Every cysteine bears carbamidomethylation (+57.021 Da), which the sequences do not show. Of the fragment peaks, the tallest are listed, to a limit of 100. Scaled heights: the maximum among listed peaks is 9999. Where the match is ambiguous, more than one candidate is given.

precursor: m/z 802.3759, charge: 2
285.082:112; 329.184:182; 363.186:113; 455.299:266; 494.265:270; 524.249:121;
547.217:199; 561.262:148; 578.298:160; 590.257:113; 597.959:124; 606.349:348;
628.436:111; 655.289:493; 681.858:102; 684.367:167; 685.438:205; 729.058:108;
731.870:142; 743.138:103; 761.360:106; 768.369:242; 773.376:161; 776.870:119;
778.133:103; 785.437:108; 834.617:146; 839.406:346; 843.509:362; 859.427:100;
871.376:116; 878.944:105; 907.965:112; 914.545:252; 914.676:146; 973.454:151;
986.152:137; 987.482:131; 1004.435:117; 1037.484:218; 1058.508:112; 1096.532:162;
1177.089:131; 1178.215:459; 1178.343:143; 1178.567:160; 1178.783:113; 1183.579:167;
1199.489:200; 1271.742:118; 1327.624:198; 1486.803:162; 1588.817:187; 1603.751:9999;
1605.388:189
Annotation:
y4	524.25
y5	655.29
y6	768.37
y7	839.41
b5	547.22
Leading candidate: LDGCTAFALMYEGR, probability 90%
Mods: only the fixed ones; Chemical formula: C69H106N18O22S2; Calculated mass: 1602.7170 Da; Explained intensity: 7%; Backbone bonds with an ion: 5 of 13; Protein's organism: Homo sapiens

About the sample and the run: The sample comes from Homo sapiens. Conditions of this sample: strain: Caco-2; material: cells. The proteins underwent trypsin digestion. Which instrument? Q Exactive. Where isotope peaks gave a fragment's charge, it was converted to its singly charged m/z.